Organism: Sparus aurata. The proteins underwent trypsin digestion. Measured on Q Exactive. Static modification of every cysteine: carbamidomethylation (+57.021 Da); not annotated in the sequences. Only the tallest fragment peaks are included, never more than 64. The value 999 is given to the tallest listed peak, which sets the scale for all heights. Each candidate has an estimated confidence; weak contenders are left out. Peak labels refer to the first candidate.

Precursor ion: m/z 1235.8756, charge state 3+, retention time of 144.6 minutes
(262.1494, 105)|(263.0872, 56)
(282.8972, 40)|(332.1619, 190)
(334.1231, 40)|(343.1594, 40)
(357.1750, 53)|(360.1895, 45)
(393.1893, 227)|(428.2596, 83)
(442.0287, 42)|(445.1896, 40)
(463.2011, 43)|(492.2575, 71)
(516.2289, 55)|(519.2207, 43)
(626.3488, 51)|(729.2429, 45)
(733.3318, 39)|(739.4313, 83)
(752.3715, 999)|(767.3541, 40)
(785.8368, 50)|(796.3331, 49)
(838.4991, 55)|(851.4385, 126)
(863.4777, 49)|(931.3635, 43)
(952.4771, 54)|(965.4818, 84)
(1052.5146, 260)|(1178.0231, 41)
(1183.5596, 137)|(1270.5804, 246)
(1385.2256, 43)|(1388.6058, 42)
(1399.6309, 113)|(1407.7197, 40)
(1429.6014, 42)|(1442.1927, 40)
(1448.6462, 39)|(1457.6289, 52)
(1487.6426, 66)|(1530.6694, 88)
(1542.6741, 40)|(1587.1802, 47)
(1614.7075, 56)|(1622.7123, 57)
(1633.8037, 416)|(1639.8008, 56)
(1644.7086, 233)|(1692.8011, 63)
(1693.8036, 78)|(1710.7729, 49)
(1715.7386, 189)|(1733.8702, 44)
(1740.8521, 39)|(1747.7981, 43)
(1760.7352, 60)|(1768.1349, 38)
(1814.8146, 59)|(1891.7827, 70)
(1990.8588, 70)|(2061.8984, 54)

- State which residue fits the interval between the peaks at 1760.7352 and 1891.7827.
  Measured gap 131.0475 versus residue mass 131.0405: a match to methionine (M).

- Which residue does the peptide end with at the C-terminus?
  Arginine, i.e. R.

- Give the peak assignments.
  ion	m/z
y2	262.1494
y3	393.1893
y4	492.2575
y6	752.3715
y7	851.4385
y8	965.4818
y9	1052.5146
y10	1183.5596
y11	1270.5804
y12	1399.6309
y13	1530.6694
y15	1644.7086
y16	1715.7386
y17	1814.8146
b3	332.1619
b4	463.2011
b7	733.3318
b16	1760.7352
b17	1891.7827
b18	1990.8588
b19	2061.8984
y14-NH3++	785.8368
b4-H2O	445.1896
b5-H2O	516.2289
int. MM	263.0872
int. MMA	334.1231
int. QDV	343.1594
int. VPY	360.1895

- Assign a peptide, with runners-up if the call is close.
  SIMMAAQSLMCGHQDVMVAGGMESMSNVPYVMSR
Match probability: 99%
Competing matches: none close

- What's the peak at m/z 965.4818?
  The peak at m/z 965.4818 is assigned to y8, which represents the last 8 residues (NVPYVMSR), charge 1+.

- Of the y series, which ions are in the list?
  y2, y3, y4, y6, y7, y8, y9, y10, y11, y12, y13, y15, y16 and y17.

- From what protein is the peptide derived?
  acetyl-CoA C-acetyltransferase (ACAT1, A0A671W9A2), residues 126 to 159.